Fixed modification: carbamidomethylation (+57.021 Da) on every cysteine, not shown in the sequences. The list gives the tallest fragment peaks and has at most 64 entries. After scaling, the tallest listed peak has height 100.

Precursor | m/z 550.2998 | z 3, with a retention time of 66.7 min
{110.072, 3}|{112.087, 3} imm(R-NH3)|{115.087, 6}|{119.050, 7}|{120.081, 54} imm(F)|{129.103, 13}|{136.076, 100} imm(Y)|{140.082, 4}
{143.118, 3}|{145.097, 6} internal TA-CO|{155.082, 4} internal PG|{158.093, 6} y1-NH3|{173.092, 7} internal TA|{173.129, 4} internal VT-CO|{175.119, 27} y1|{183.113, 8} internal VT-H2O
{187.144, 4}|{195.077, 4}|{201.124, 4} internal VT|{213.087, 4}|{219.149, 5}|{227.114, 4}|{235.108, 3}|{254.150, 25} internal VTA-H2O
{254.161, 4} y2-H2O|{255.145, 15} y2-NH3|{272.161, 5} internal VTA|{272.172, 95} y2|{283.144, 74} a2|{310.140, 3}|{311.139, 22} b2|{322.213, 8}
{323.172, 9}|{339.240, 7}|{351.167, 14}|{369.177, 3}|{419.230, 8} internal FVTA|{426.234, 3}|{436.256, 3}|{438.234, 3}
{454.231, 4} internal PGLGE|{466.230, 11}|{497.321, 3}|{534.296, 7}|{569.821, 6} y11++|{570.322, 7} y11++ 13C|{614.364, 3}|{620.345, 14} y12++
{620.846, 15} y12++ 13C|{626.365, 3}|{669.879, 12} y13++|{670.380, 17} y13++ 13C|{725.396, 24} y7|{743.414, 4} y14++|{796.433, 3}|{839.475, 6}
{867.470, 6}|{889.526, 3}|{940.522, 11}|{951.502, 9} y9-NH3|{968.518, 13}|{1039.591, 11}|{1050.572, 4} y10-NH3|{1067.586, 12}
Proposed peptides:
- YFVTAVSRPGLGEPR	near certain, 99%
Modified residues: none; Monoisotopic mass: 1647.8733 Da; Precursor error: +2.6 ppm; Share of listed intensity explained: 74%; Bond coverage: 7 of 14; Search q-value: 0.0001; Order not shown by the fragments: A5-R8, P9-E13

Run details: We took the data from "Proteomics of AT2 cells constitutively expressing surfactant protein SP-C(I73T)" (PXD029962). The sample originates from Mus musculus. Conditions of this sample: strain: C57BL/6J; material: isolated lung alveolar type 2 cells; genotype: Sftpc I73T knock-in (I73T/CreERT). The enzyme used for digestion was trypsin. Fragmentation was carried out by HCD, with Q Exactive HF as the instrument.